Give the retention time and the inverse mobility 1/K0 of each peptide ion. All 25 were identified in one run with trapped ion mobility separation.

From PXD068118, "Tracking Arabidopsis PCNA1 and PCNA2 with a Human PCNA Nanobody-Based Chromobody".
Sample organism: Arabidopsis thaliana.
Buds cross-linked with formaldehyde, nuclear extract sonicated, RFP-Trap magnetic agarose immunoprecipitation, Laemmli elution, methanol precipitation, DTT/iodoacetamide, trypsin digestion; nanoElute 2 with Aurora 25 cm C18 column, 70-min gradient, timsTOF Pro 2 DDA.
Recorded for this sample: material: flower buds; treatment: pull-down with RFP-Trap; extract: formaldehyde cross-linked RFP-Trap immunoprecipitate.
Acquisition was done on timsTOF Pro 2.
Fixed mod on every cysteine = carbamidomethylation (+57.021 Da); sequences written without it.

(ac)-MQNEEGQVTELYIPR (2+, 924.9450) RT 61.3 min; 1/K0 = 1.160
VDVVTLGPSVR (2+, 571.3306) RT 39.6 min; 1/K0 = 0.903
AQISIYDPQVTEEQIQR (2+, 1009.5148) RT 47.4 min; 1/K0 = 1.184
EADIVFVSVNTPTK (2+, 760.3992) RT 51.2 min; 1/K0 = 1.020
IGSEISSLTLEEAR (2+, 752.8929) RT 45.8 min; 1/K0 = 1.027
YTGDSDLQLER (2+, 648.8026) RT 23.3 min; 1/K0 = 0.932
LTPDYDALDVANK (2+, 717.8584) RT 40.1 min; 1/K0 = 0.992
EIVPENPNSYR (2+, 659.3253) RT 23.7 min; 1/K0 = 0.920
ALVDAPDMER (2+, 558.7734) RT 28.7 min; 1/K0 = 0.880
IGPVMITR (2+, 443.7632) RT 33.0 min; 1/K0 = 0.792
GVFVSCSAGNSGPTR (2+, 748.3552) RT 21.2 min; 1/K0 = 0.981
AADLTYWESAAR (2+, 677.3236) RT 43.3 min; 1/K0 = 0.952
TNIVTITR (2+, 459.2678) RT 25.5 min; 1/K0 = 0.798
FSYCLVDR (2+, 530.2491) RT 35.9 min; 1/K0 = 0.852
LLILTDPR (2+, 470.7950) RT 46.2 min; 1/K0 = 0.854
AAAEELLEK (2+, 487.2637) RT 25.4 min; 1/K0 = 0.800
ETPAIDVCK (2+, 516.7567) RT 20.8 min; 1/K0 = 0.838
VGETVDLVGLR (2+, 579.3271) RT 46.8 min; 1/K0 = 0.922
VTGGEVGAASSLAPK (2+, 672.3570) RT 24.6 min; 1/K0 = 0.949
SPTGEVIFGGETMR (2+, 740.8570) RT 43.5 min; 1/K0 = 1.008
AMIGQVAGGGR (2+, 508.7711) RT 19.7 min; 1/K0 = 0.832
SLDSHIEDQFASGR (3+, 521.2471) RT 30.2 min; 1/K0 = 0.802
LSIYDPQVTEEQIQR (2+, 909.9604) RT 46.5 min; 1/K0 = 1.118
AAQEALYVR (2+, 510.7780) RT 22.1 min; 1/K0 = 0.843
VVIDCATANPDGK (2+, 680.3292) RT 19.1 min; 1/K0 = 0.952